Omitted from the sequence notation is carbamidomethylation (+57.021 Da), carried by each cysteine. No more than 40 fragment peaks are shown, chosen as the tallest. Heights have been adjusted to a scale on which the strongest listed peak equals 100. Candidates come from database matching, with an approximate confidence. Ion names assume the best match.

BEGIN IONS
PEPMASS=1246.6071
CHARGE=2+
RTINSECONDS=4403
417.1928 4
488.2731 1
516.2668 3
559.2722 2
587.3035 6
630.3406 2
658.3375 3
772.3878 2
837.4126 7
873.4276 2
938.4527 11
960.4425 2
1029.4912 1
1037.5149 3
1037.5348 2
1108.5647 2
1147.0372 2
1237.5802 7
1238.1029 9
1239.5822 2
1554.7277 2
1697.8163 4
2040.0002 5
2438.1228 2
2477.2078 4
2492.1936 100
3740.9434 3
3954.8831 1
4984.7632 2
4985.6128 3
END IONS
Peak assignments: 417.19 -> b4+ | 488.27 -> a5+ | 516.27 -> b5+ | 587.30 -> b6+ | 658.34 -> b7+ | 772.39 -> b8+ | 837.41 -> y8+ | 873.43 -> b9+ | 938.45 -> y9+ | 1029.49 -> y20-H2O++ | 1037.53 -> y10+ | 1108.56 -> y11+ | 1237.58 -> b12+ | 1238.10 -> parent-NH3++ | 1554.73 -> b15+ | 2492.19 -> parent+
Assignment: VTTDVAANTSNYFAVTGDNGSLFK
Estimated probability: 90%
PTMs: none
Molecular formula: C109H166N28O39
Precursor mass error: +5.2 ppm
Intensity explained: 82%
Cleavages seen: 11 of 23
Protein match: Uncharacterized conserved protein (SAMN05444388_11022, A0A1M5SJA8)
Organism: Flavobacterium johnsoniae
Neutral mass: 2491.200 Da
Residues the ladder does not order: V1-D4, S10-Y12, G17-K24

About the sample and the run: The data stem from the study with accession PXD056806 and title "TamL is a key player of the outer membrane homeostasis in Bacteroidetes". The sample analysed here came from Flavobacterium johnsoniae. Sample conditions: medium: CYE medium. Proteolysis was carried out with trypsin. The mass spectrometer was timsTOF Pro.